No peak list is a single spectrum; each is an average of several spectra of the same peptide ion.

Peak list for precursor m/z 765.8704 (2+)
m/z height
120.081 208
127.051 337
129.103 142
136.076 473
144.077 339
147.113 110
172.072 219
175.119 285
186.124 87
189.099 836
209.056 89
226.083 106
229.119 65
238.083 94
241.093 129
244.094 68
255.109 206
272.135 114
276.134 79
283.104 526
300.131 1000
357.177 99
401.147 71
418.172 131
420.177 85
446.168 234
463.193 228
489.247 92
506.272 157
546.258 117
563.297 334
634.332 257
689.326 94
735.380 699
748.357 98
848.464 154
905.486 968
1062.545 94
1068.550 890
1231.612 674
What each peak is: 175.12 -> y1 +R, 506.27 -> y4 +PAY, 563.30 -> y5 +G, 634.33 -> y6 +A, 735.38 -> y7 +T, 848.46 -> y8 +I, 905.49 -> y9 +G, 1068.55 -> y10 +Y, 1231.61 -> y11 +Y, 172.07 -> b1 +[+57.0215]-N, 300.13 -> b2 +Q, 463.19 -> b3 +Y, 489.25 -> y4-NH3, 283.10 -> b2-NH3, 446.17 -> b3-NH3, 144.08 -> a1, 272.14 -> a2, 136.08 -> Imm-Y
Match: [+57.0215]-NQYYGITAGPAYR
Confidence: confident, 99%
PTMs: carbamidomethylation on the N-terminus
Elemental formula: C69H99N19O21
Monoisotopic mass: 1529.7263 Da
Intensity explained: 70%
Bonds covered: 10 of 12
Protein: Outer membrane protein X (ompX, P0A917)
Protein positions: 83-95
Protein's organism: Escherichia coli

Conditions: Species: Escherichia coli. Precursor fragmentation: HCD.